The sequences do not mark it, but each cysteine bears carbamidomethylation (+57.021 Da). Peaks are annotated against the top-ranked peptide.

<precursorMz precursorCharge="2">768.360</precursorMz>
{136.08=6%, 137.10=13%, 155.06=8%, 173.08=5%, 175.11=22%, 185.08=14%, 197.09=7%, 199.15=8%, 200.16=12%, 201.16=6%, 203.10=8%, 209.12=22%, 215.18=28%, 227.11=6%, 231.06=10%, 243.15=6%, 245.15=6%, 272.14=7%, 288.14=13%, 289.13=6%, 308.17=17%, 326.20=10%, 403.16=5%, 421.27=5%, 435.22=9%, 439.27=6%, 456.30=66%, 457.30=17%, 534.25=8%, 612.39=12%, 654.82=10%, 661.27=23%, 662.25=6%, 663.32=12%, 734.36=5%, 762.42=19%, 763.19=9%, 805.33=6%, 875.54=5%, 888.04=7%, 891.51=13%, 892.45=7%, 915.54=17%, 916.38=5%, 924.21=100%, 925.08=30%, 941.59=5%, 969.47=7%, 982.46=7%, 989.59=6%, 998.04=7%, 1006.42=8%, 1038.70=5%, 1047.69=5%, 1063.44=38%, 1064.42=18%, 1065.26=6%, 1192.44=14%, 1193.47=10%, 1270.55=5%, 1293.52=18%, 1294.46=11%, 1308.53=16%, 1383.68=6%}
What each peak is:
185.08 y1 +R[+10.0083]
272.14 y2 +S
435.22 y3 +Y
534.25 y4 +V
663.32 y5 +E
762.42 y6 +V
891.51 y7 +E
1006.42 y8 +D
1063.44 y9 +G
1192.44 y10 +E
1293.52 y11 +T
243.15 b2 +EI
326.20 b3-H2O
215.18 a2
136.08 imm Y
892.45 y7 iso1
1064.42 y9 iso1
1193.47 y10 iso1
1294.46 y11 iso1
Likeliest peptide: EITEGDEVEVYSR[+10.0083]
Certainty: 99%
Mods: a heavy SILAC label on R13
Molecular formula: C58[13C]6H100N12[15N]4O27
Calculated mass: 1534.7027 Da
Bond coverage: 11 of 12
Protein match: RNA-binding protein FXR2 (FXR2, P51116)
Residues: 68-80
Species: Homo sapiens
Observed mass: 1534.705 Da

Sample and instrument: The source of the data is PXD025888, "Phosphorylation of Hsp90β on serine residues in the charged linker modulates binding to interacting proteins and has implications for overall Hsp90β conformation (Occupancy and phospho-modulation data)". The sample originates from Homo sapiens. Instrument used: Orbitrap Fusion. The fragment scans are low resolution (about ±0.5 m/z).